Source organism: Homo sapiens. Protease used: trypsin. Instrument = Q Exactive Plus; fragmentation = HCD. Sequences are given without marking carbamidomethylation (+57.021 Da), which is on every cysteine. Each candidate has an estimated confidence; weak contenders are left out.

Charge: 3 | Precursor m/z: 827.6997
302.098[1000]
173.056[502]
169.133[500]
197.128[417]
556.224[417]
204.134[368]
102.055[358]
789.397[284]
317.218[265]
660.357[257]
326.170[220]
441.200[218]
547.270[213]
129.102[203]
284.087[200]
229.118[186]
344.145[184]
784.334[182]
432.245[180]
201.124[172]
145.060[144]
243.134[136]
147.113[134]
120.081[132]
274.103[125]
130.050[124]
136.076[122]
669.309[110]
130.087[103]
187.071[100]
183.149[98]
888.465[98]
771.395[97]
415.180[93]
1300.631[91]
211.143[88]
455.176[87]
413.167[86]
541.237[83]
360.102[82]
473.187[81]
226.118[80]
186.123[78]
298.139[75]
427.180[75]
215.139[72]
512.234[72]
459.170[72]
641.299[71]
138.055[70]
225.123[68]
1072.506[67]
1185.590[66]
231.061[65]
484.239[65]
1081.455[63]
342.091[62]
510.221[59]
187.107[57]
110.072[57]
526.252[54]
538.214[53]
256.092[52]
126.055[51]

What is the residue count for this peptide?
Its length is 22 residues.

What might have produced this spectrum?
DGELPVEDDIDLS[Phospho]DVELDDLGK
Assignment confidence: 99%

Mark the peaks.
immonium E 102.055; y1-H2O 129.102; y1-NH3 130.087; a2 145.060; y1 147.113; internal PV-CO 169.133; b2 173.056; internal LP-CO 183.149; y2-H2O 186.123; internal GE 187.071; y2-NH3 187.107; internal PV 197.128; internal VE-CO 201.124; y2 204.134; internal LP 211.143; internal EL-CO 215.139; internal EL-H2O 225.123; internal VE 229.118; internal DD 231.061; internal EL 243.134; a3 274.103; b3-H2O 284.087; b3 302.098; y3 317.218; internal PVE 326.170; internal EDD-H2O 342.091; internal VED 344.145; internal EDD 360.102; b4 415.180; y4 432.245; internal PVED 441.200; internal VEDD 459.170; internal EDDI 473.187; a5 484.239; b5 512.234; y5 547.270; internal PVEDD 556.224; y6 660.357; internal PVEDDI 669.309; y7-H2O 771.395; y7 789.397; y8 888.465; y10-H3PO4 1072.506; y11-H3PO4 1185.590; y12-H3PO4 1300.631

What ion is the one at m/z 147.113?
The peak at m/z 147.113 comes from y1, that is, the last residue (K), charge 1+.

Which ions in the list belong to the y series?
y1, y2, y3, y4, y5, y6, y7 and y8.

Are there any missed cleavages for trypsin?
No, none.

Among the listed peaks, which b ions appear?
b2, b3, b4 and b5.